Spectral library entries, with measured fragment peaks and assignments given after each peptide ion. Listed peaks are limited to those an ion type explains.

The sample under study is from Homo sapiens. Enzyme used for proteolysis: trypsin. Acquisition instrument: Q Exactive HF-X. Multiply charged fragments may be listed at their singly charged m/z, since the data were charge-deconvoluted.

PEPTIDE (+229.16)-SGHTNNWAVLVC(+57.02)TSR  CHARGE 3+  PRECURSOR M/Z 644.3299
110.071 62 imm. H
112.087 10 imm. R-NH3
158.093 12 y1-NH3
159.092 31 imm. W
175.119 59 y1
185.165 8 int. VL-CO
213.160 9 int. VL
230.171 100 tag ion
245.125 6 y2-NH3
284.197 8 int. AVL
317.203 6 b1
363.199 6 y3
374.225 17 b2
411.707 7 b6-H2O++
483.289 14 a3
506.204 7 y4-NH3
511.284 43 b3
523.230 11 y4
584.336 6 a4
594.321 19 b4-H2O
612.331 13 b4
622.299 17 y5
708.365 19 b5-H2O
726.374 28 b5
735.384 27 y6
812.422 11 a6
823.390 13 b6-NH3
834.452 25 y7
840.418 41 b6
905.490 28 y8
998.503 11 a7
1009.470 14 b7-NH3
1026.498 8 b7
1080.508 7 b8-NH3
1091.568 13 y9
Confidence: confident, 99%

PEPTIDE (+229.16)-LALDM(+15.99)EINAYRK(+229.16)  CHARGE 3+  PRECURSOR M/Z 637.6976
102.055 8 imm. E
136.076 13 imm. Y
230.171 100 tag ion
315.260 14 a1
343.255 18 b1
376.277 32 y1
414.293 16 b2
515.352 7 y2-NH3
527.378 8 b3
614.409 8 a4
642.404 27 b4
678.417 10 y3-NH3
725.442 9 b5-CH4SO
749.453 6 y4-NH3
854.486 18 b6-CH4SO
863.496 9 y5-NH3
993.607 20 y6
1104.638 6 y7-H2O
1122.651 7 y7
1205.688 28 y8-CH4SO
1320.712 5 y9-CH4SO
1321.715 6 y9-CH4SO 13C
1433.799 10 y10-CH4SO
Confidence: confident, 99%